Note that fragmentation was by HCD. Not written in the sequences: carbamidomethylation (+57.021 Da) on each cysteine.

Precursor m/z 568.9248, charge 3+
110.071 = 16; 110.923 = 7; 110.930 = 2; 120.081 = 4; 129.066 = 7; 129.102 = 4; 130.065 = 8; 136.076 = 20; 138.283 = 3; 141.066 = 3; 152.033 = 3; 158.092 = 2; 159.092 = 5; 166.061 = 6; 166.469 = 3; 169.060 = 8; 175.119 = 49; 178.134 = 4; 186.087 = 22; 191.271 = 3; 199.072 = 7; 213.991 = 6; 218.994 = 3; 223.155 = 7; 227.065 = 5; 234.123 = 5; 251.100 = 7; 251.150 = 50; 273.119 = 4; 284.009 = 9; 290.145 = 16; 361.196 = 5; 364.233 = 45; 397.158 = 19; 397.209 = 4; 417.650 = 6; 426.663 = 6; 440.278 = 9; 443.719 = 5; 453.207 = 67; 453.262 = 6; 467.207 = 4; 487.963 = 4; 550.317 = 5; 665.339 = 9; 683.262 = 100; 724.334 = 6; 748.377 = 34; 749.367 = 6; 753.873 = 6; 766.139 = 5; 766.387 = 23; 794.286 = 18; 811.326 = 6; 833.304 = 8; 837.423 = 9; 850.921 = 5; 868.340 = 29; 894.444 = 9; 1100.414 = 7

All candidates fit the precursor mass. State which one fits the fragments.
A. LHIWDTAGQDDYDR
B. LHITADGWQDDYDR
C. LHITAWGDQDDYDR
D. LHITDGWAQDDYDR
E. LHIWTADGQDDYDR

A
Matching b and y ions: 13 for A, 8 for B, 8 for C, 8 for D and 11 for E.

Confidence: secure, 99%
Fragment matches: 110.071 = imm H; 129.066 = internal AG; 136.076 = imm Y; 158.092 = y1-NH3; 159.092 = imm W; 175.119 = y1; 186.087 = internal GQ; 223.155 = a2; 251.150 = b2; 273.119 = y2-NH3; 290.145 = y2; 364.233 = b3; 397.158 = y6-H2O++; 453.207 = y3; 550.317 = b4; 665.339 = b5; 683.262 = y5; 748.377 = b6-H2O; 766.387 = b6; 794.286 = y6-NH3; 811.326 = y6; 837.423 = b7; 868.340 = y7; 894.444 = b8